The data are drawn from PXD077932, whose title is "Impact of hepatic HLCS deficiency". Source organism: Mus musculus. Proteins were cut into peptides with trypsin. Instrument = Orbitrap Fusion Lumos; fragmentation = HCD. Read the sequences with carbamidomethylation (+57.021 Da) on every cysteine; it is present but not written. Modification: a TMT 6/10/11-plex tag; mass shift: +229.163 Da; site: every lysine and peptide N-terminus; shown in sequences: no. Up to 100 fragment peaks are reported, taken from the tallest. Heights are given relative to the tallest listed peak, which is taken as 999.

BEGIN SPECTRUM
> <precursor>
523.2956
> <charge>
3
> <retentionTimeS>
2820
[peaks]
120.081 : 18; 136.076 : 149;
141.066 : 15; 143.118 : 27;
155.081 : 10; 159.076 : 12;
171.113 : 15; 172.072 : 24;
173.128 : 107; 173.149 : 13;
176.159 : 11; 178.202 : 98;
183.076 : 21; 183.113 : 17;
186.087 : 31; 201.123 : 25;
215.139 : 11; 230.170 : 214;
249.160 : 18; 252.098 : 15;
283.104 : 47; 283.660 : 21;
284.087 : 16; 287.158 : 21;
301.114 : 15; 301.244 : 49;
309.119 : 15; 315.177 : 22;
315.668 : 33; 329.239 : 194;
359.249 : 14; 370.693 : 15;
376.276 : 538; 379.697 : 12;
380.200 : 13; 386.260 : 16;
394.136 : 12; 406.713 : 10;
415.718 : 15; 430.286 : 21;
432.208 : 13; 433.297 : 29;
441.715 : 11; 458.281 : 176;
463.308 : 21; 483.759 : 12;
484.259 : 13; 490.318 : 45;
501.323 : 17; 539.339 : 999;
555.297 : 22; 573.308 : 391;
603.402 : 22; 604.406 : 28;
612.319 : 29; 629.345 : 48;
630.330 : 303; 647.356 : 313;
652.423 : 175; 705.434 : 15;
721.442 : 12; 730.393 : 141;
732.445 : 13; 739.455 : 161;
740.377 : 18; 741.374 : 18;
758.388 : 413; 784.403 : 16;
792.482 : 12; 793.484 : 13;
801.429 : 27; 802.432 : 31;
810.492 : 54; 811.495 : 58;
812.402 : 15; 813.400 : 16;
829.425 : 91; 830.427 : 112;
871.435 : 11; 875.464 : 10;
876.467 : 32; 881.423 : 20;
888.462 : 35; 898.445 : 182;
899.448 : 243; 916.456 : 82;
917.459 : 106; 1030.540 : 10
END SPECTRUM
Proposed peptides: {"VEDGQASLYK": "confident"}
Mods: only the fixed ones
Error: -0.6 ppm
Share of listed intensity explained: 72%
Cleavages seen: 9 of 9
Species: Mus musculus
Measured neutral mass: 1566.865 Da
Assignments: 539.339 (y2), 376.276 (y1), 758.388 (b5), 573.308 (b3), 630.330 (b4), 230.170 (intact tag), 329.239 (b1), 898.445 (b7-H2O), 458.281 (b2), 652.423 (y3), 739.455 (y4), 136.076 (Imm-Y), 730.393 (a5), 173.128 (int. SL-CO), 829.425 (b6), 916.456 (b7), 810.492 (y5), 301.244 (a1), 888.462 (a7), 186.087 (int. GQ), 612.319 (b4-H2O), 801.429 (a6), 201.123 (int. SL), 555.297 (b3-H2O), 430.286 (a2), 740.377 (b5-H2O), 183.113 (int. SL-H2O), 813.400 (b6-NH3 M+1), 812.402 (b6-NH3), 141.066 (int. AS-H2O), 301.114 (int. DGQ), 359.249 (y1-NH3), 159.076 (int. AS), 792.482 (y5-H2O), 721.442 (y4-H2O)